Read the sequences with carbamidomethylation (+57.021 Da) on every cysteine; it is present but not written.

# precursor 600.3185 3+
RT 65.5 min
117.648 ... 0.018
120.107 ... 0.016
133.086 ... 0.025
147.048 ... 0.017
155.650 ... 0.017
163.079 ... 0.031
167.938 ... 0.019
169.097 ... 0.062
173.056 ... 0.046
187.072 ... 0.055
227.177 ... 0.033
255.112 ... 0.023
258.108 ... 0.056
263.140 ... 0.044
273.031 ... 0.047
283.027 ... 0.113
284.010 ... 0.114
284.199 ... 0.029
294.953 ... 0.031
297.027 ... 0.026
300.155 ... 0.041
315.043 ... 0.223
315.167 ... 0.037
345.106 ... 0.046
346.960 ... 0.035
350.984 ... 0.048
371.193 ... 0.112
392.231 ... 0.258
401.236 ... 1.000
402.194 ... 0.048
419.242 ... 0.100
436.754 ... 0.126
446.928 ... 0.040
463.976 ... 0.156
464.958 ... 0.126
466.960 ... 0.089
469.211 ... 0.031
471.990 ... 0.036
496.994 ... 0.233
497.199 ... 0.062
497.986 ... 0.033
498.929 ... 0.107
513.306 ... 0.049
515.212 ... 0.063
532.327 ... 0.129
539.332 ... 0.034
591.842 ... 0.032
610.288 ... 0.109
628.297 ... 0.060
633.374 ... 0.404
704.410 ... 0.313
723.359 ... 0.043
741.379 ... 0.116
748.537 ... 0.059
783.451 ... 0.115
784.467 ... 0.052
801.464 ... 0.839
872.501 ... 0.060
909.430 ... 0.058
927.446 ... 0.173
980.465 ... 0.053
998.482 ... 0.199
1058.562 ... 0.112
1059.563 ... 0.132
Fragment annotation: y7++ at 401.236; y7+ at 801.464; y5+ at 633.374; y6+ at 704.410; y7-H2O++ at 392.231; b11+ at 998.482; b10+ at 927.446; y10+ M+1 at 1059.563; y4+ at 532.327; y8++ at 436.754; b8+ at 741.379; y7-H2O+ at 783.451; y10+ at 1058.562; int LGEA at 371.193; b7-H2O+ at 610.288; y3+ at 419.242; b6+ at 515.212; b6-H2O+ at 497.199; int AP at 169.097; y8+ at 872.501; b7+ at 628.297; b10-H2O+ at 909.430; int GEA at 258.108; int GE at 187.072; b11-H2O+ at 980.465; b4+ at 345.106; b2+ at 173.056; y2+ at 263.140; int LGE at 300.155; int PATLR at 539.332; int LI at 227.177; int GLI at 284.199
Likeliest peptide: GDGDGLILGEAPATLRPF, 0.99
Elemental formula: C80H127N21O26 | Theoretical neutral mass: 1797.9261 Da | Mass error: +4.2 ppm | Bond coverage: 12 of 17 | From protein: PILR alpha-associated neural protein (PIANP, Q8IYJ0) | Precursor neutral mass: 1797.934 Da | Order not shown by the fragments: G1-D2, G3-D4, G5-L6, G9-E10, P17-F18

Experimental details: Organism: Homo sapiens. The technique used to fragment the peptides was HCD.